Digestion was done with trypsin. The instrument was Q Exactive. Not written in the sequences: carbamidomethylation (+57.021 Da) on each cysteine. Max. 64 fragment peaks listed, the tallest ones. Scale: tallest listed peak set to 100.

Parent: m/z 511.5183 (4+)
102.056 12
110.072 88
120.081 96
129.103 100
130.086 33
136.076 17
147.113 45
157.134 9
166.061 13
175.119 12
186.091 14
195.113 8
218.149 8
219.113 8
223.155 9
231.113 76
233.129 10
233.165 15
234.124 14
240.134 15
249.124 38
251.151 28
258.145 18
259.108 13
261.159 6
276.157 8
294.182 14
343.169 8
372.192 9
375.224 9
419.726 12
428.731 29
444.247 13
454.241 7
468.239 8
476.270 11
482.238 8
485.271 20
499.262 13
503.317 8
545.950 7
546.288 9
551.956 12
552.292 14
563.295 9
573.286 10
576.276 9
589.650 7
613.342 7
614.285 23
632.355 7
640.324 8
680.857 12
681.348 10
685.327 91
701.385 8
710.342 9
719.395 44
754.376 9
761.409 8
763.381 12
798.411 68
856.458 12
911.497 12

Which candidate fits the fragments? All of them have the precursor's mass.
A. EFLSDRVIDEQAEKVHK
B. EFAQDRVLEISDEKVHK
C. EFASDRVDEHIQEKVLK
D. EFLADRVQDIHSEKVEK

D. Matched fragment ions of the b and y series: 3 for A, 2 for B, 3 for C and 12 for D.

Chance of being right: 0.99
Fragment assignments:
a1: 102.056
H immonium: 110.072
F immonium: 120.081
y1-H2O: 129.103
y1-NH3: 130.086
y1: 147.113
internal IH-CO: 223.155
internal FL-CO: 233.165
a2: 249.124
internal IH: 251.151
y2-H2O: 258.145
b2-H2O: 259.108
internal FL: 261.159
y2: 276.157
b3-H2O: 372.192
y3: 375.224
y7-H2O++: 419.726
y7++: 428.731
internal SEKV: 444.247
y8-H2O++: 476.270
internal HSEK: 482.238
y8++: 485.271
internal DRVQ: 499.262
y4: 503.317
y14+++: 551.956
y14+++ isotope: 552.292
b5: 576.276
y15+++: 589.650
y5: 632.355
y6-H2O: 701.385
y6: 719.395
y7: 856.458